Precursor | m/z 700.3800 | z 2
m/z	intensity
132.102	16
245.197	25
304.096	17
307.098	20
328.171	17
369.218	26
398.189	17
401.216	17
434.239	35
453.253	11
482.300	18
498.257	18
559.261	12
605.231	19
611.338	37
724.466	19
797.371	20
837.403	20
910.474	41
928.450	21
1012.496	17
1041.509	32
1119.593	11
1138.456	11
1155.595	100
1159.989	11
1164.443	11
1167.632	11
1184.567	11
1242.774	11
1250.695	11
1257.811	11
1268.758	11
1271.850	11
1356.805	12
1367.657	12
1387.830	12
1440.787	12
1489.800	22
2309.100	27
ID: IPIGTEIEGMNIL
Confidence: 0.90
PTMs: none
Chemical formula: C62H106N14O20S
Calculated monoisotopic mass: 1398.7429 Da
Intensity explained: 18%
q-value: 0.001
From protein: Neutral amino acid transporter A (SLC1A4, P43007)
Position in protein: 212-224
Precursor neutral mass: 1398.745 Da
Explained peaks: 132.102 (y1) | 482.300 (b5) | 611.338 (b6) | 910.474 (b9) | 1041.509 (b10)

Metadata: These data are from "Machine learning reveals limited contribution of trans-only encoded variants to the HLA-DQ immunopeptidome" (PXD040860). The sample was obtained from Homo sapiens. Conditions of this sample: run type: fraction series; strain: IHW09093; material: HLA-homozygous B lymphoblastoid cells; medium: RPMI with 15% fetal bovine serum and sodium pyruvate; extract: HLA-DQ-bound peptides (SPVL3 antibody affinity eluate); fraction: RP-HPLC fraction 26. These are peptides measured without any protease digest. MS/MS acquired on TripleTOF 5600.